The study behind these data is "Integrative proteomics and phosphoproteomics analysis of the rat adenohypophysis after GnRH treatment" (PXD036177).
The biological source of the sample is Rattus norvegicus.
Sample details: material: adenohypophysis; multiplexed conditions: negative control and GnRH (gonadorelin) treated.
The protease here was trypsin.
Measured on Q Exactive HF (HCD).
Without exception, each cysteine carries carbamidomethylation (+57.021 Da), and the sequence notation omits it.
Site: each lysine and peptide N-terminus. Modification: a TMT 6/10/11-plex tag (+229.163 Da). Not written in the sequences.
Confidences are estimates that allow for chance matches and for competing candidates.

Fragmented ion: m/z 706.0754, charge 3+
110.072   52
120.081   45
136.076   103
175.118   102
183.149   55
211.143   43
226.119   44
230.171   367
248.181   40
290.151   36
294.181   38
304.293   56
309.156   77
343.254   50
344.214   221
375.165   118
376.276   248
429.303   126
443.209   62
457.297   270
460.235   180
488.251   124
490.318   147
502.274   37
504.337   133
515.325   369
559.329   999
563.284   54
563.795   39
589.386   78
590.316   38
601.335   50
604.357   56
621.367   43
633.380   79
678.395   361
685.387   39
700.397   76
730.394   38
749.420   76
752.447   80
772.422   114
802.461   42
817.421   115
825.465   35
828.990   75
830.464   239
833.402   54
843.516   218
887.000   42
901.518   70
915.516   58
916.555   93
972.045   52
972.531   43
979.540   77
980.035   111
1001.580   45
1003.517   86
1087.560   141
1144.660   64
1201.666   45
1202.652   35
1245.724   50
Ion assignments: 175.118 [y_1]; 460.235 [y_4]; 916.555 [y_6]; 515.325 [y_7++]; 1144.660 [y_8]; 1245.724 [y_9]; 830.464 [y_13++]; 887.000 [y_14++]; 344.214 [b_1]; 457.297 [b_2]; 685.387 [b_4]; 772.422 [b_5]; 972.531 [b_7]; 1087.560 [b_8]; 828.990 [b_11++]; 443.209 [y_4-NH3]; 429.303 [a_2]; 700.397 [precursor-NH3+++]; 230.171 [intact tag]
Shortlist: {"NIPMSVTDIVKPGMR": 0.99}
Mods: only the fixed ones; Theoretical neutral mass: 2115.1950 Da; Mass error: +4.4 ppm; Backbone bonds with an ion: 10 of 14; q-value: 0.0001; Protein: DnaJ (Hsp40) homolog, subfamily B, member 4 (Dnajb4, A0A9K3Y755); Protein positions: 276-290